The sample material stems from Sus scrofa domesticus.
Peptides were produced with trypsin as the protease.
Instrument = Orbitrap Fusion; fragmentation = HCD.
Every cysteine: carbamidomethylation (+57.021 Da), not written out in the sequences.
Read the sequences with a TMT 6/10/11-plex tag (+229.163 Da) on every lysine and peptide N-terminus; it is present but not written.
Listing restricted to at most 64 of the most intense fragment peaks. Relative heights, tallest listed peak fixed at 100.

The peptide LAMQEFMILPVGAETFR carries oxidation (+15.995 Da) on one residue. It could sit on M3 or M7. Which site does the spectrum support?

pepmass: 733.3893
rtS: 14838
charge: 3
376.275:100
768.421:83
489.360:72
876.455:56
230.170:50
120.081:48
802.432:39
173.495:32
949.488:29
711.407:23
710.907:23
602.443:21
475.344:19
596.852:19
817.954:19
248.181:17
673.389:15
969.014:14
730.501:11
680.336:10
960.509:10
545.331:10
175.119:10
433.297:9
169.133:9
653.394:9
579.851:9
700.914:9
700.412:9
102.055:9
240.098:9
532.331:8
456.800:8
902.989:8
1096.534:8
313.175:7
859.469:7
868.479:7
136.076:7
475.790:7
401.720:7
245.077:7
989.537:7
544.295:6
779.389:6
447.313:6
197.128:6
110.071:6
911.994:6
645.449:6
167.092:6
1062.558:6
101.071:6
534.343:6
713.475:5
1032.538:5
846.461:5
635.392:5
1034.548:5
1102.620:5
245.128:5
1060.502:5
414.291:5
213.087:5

The site turns out to be M7: LAMQEFM[Oxidation]ILPVGAETFR. The ion evidence from b3 at 545.331, b4 at 673.389 and b5 at 802.432 matches a modified M7 and not a modification on M3.

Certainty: very high
Assigned peaks: Q immonium 101.071, E immonium 102.055, F immonium 120.081, y1 175.119, tag ion 230.170, b2 414.291, b3 545.331, b4 673.389, y6 680.336, b5 802.432, y8 876.455, y9 989.537, b7-CH4SO 1032.538, b7 1096.534, y10 1102.620